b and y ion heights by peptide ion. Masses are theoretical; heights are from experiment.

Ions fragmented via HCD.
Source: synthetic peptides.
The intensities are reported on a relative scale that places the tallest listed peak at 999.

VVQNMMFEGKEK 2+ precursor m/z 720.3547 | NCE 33
147.1128	220	y1+
199.1441	549	b2+
276.1554	200	y2+
327.2027	280	b3+
404.2504	90	y3+
434.7153	40	y7++
441.2456	150	b4+
461.2718	589	y4+
500.2355	40	y8++
557.2570	50	y9++
572.2861	210	b5+
590.3144	380	y5+
621.2863	380	y10++
670.8205	260	y11++
703.3266	70	b6+
737.3828	669	y6+
850.3950	70	b7+
868.4233	819	y7+
999.4638	519	y8+
1113.5067	999	y9+
1241.5653	589	y10+
1293.5966	20	b11+
1340.6337	50	y11+

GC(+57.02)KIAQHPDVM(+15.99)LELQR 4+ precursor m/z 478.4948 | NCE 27
175.1190	80	y1+
208.6344	30	y3++
218.0594	30	b2+
303.1775	170	y2+
329.6978	10	y5++
336.4958	20	b9+++
346.1544	10	b3+
369.5186	10	b10+++
398.2001	20	b7++
416.2616	749	y3+
418.5304	110	b11+++
459.2384	30	b4+
504.2400	210	b9++
530.2755	10	b5+
545.3042	340	y4+
553.7742	999	b10++
558.7896	20	y9++
565.3066	10	y14+++
627.2919	709	b11++
658.3341	20	b6+
658.3882	220	y5+
683.8339	250	b12++
748.3552	70	b13++
795.3930	30	b7+

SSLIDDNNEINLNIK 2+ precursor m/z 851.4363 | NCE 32
147.1128	265	y1+
175.0713	140	b2+
260.1969	172	y2+
288.1554	624	b3+
374.2398	421	y3+
401.2395	78	b4+
487.3239	234	y4+
516.2664	62	b5+
601.3668	546	y5+
707.8622	47	y12++
714.4509	359	y6+
843.4935	172	y7+
859.3792	31	b8+
957.5364	187	y8+
988.4218	31	b9+
1071.5793	203	y9+
1186.6062	265	y10+
1301.6332	999	y11+
1414.7173	203	y12+

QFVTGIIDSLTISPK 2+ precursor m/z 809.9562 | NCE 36
147.1128	220	y1+
244.1656	939	y2+
276.1343	729	b2+
331.1976	999	y3+
375.2027	509	b3+
444.2816	220	y4+
476.2504	30	b4+
533.2719	40	b5+
545.3293	360	y5+
646.3559	30	b6+
658.4134	110	y6+
672.3926	40	y13++
745.4454	370	y7+
860.4724	420	y8+
973.5565	529	y9+
1086.6405	90	y10+
1143.6620	310	y11+
1244.7096	330	y12+
1343.7781	160	y13+

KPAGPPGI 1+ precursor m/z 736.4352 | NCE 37
189.1234	30	y2+
226.1550	80	b2+
286.1761	410	y3+
297.1921	100	b3+
354.2136	100	b4+
383.2289	999	y4+
440.2504	200	y5+
451.2664	100	b5+
511.2875	20	y6+
548.3191	10	b6+
605.3406	40	b7+
608.3402	210	y7+

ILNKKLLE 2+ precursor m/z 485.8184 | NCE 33
148.0604	450	y1+
227.1754	400	b2+
261.1445	240	y2+
341.2183	60	b3+
372.7343	260	y6++
429.2764	869	y7++
502.3235	410	y4+
597.4083	879	b5+
630.4185	300	y5+
710.4923	569	b6+
744.4614	999	y6+
823.5764	110	b7+
857.5455	380	y7+

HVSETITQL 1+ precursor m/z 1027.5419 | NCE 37
237.1346	999	b2+
260.1605	40	y2+
324.1666	130	b3+
453.2092	150	b4+
554.2569	150	b5+
667.3409	50	b6+

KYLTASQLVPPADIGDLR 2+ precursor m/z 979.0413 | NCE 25
175.1190	20	y1+
288.2030	150	y2+
405.2496	30	b3+
460.2514	10	y4+
506.2973	20	b4+
573.3355	100	y5+
577.3344	50	b5+
688.3624	20	y6+
792.4250	50	b7+
856.4523	30	y8+
905.5091	120	b8+
953.5051	999	y9+
1004.5775	619	b9+
1052.5735	140	y10+
1101.6302	20	b10+
1165.6576	80	y11+
1293.7162	30	y12+
1380.7482	90	y13+
1384.7471	30	b13+
1451.7853	50	y14+
1552.8330	40	y15+
1669.8795	30	b16+
1828.9803	10	y17+

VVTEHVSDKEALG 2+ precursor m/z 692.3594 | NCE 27
189.1234	200	y2+
199.1441	370	b2+
260.1605	50	y3+
300.1918	100	b3+
429.2344	30	b4+
478.2458	260	y9++
498.2614	40	b9++
517.2980	90	y5+
542.7671	80	y10++
562.7828	350	b10++
566.2933	290	b5+
593.2910	549	y11++
598.3013	999	b11++
632.3250	100	y6+
642.8251	130	y12++
654.8433	989	b12++
665.3617	380	b6+
719.3570	300	y7+
752.3937	90	b7+
818.4254	180	y8+
867.4207	160	b8+
955.4843	220	y9+
995.5156	120	b9+
1084.5270	70	y10+
1124.5582	90	b10+
1185.5746	190	y11+
1195.5953	180	b11+

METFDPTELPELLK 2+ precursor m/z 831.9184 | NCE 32
147.1128	60	y1+
260.1969	60	y2+
261.0904	589	b2+
362.1380	310	b3+
373.2809	60	y3+
502.3235	20	y4+
520.3054	160	y9++
599.3763	659	y5+
624.2334	60	b5+
712.4603	200	y6+
841.5029	80	y7+
942.5506	100	y8+
1039.6034	999	y9+
1154.6304	300	y10+
1301.6987	110	y11+
1402.7465	110	y12+
1531.7891	20	y13+

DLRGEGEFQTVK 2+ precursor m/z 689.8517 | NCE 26
147.1128	176	y1+
246.1812	118	y2+
347.2289	118	y3+
516.7409	59	b9++
567.2647	118	b10++
632.3383	999	y11++
757.3475	118	b7+
904.4159	59	b8+
1032.4745	118	b9+
1133.5222	118	b10+
1232.5906	118	b11+

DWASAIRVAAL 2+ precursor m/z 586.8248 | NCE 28
132.1019	150	y1+
203.1390	230	y2+
274.1761	30	y3+
302.1135	959	b2+
373.1506	240	b3+
373.2445	20	y4+
400.7061	70	b7++
450.2403	50	b8++
460.1827	50	b4+
485.7589	40	b9++
521.2775	30	b10++
529.3456	180	y5+
531.2198	30	b5+
642.4297	280	y6+
644.3038	10	b6+
713.4669	260	y7+
800.4988	769	y8+
871.5359	999	y9+
899.4734	60	b8+
970.5105	180	b9+
1041.5476	90	b10+

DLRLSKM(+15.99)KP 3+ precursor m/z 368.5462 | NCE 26
116.0706	999	y1+
193.1133	80	b3++
229.1183	40	b2+
244.1656	80	y2+
260.1516	40	y4++
293.1714	40	b5++
303.6676	50	y5++
357.2189	60	b6++
360.2097	30	y6++
385.2194	400	b3+
391.2010	160	y3+
430.7366	40	b7++
438.2602	330	y7++
494.7841	529	b8++
498.3035	160	b4+
519.2960	90	y4+
585.3355	230	b5+
606.3279	50	y5+
713.4304	320	b6+
860.4658	80	b7+